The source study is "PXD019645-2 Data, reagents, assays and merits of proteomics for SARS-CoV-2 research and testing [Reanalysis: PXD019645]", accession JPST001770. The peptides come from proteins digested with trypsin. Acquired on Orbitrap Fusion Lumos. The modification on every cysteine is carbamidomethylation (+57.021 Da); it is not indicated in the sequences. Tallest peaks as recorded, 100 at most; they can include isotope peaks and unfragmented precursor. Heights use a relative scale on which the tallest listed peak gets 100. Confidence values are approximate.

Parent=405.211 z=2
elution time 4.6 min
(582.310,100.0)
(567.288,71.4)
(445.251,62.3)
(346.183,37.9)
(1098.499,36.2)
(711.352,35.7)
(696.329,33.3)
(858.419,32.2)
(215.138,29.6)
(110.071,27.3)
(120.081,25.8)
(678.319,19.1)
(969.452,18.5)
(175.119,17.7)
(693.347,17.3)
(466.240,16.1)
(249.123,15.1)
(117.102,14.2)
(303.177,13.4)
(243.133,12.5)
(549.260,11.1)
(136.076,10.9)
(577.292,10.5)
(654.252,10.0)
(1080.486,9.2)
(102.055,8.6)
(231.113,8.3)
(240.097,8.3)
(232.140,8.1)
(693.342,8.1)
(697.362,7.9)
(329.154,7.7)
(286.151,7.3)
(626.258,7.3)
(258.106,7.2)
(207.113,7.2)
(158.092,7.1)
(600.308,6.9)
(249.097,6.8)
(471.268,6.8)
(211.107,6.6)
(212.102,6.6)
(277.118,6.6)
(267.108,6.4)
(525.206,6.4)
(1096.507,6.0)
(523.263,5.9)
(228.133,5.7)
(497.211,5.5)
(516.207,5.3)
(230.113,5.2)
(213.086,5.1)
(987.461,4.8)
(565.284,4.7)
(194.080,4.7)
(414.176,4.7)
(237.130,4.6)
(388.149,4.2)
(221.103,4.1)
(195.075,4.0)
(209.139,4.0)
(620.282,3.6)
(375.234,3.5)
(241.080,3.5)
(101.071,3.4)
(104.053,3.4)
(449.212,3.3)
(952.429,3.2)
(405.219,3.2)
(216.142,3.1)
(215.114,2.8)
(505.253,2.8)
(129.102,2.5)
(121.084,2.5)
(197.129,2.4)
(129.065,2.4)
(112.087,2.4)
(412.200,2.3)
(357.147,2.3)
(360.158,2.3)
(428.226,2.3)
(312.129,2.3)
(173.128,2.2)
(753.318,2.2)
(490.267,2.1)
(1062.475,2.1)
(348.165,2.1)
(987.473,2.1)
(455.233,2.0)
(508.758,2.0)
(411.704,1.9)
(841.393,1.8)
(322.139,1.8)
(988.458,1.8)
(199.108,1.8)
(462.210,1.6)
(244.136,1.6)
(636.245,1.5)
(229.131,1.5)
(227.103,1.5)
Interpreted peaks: y(1) +R at 175.12; y(3) +GA at 303.18; y(4) +Y at 466.24; y(5) +T at 567.29; y(6) +E at 696.33; b(2) +LE at 243.13; y(1)-17 at 158.09; y(2)-17 at 229.13; y(3)-17 at 286.15; y(4)-17 at 449.21; y(6)-18 at 678.32; a(2) at 215.14; int. TYG at 322.14; imm E at 102.06; imm R-17 at 112.09; imm Y at 136.08; a(2) isotope at 216.14; b(2) isotope at 244.14
Best hit: LETYGAR
Match confidence: 0.99
Not ruled out: -
Mods: none
Calculated mass: 808.4079 Da
Bond coverage: 5 of 6
Neutral mass: 808.407 Da